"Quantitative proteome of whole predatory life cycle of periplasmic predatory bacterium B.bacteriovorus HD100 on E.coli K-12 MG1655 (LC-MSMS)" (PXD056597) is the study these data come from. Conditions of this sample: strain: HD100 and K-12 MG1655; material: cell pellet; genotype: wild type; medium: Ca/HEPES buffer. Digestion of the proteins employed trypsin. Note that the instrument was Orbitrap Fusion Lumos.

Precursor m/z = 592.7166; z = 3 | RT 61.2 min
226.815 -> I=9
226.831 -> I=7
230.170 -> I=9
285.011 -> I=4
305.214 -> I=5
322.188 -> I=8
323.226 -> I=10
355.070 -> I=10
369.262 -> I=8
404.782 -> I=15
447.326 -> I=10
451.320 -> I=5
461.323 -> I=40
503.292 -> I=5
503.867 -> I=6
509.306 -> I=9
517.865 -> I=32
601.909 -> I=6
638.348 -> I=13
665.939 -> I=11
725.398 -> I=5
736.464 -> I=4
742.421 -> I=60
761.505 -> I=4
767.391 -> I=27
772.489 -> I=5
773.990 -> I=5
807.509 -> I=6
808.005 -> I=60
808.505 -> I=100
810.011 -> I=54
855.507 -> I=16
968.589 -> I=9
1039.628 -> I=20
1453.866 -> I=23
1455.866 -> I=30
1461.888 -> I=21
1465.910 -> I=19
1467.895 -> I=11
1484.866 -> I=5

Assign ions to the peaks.
305.21: intact tag, 369.26: b1++, 404.78: b2++, 461.32: b3++, 503.29: y5, 517.87: b4++, 601.91: b6++, 665.94: b8++, 725.40: y8-NH3, 742.42: y8, 855.51: y9, 968.59: y10, 1039.63: y11

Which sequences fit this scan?
[+304.2071]-K[+304.2071]AIIPAAGLGTR (confidence 99%)

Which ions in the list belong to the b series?
b1, b2, b3, b4, b6 and b8.

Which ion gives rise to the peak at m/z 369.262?
Assignment for m/z 369.262: b1++, i.e. the first residue (K), charge 2+.